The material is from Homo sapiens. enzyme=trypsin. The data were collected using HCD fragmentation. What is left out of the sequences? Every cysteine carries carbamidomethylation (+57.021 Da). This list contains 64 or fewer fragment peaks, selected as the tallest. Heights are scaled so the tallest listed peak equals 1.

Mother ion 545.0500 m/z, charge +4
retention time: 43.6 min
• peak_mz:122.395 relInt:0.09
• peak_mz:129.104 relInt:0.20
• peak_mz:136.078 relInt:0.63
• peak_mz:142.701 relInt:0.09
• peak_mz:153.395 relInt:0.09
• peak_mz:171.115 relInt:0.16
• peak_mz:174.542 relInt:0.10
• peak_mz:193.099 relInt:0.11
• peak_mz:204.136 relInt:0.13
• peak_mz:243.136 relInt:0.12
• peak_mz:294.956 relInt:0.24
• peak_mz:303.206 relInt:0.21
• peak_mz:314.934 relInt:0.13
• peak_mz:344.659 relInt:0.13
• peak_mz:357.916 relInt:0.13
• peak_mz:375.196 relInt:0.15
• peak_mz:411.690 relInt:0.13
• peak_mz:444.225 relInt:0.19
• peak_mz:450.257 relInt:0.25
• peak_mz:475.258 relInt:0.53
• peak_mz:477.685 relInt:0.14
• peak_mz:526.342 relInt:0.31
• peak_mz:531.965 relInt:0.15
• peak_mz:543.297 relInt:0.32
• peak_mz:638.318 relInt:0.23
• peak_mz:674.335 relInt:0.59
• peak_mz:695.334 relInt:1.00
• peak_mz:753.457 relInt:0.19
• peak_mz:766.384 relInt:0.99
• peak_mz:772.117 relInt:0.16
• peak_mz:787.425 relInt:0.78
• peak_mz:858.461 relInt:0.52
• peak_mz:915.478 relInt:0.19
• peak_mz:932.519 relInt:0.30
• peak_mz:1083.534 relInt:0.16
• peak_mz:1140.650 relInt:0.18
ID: RATDVMIAGKVAVVAGYGDVGK
Match confidence: 0.90
Mass error: +1.6 ppm
Intensity explained: 67%
Bond coverage: 12 of 21
Source protein: Adenosylhomocysteinase (AHCY, P23526)
Protein positions: 205-226
Protein's organism: Homo sapiens
Residues the ladder does not order: R1-D4, K10-V14, G18-D19, G21-K22
Annotated peaks: 695.334: y7, 766.384: y8, 787.425: b7, 136.078: imm. Y, 674.335: b6, 475.258: y5, 858.461: b8, 543.297: b5, 638.318: y6, 303.206: y3, 129.104: y1-H2O, 915.478: b9, 444.225: b4, 171.115: internal-VA, 204.136: y2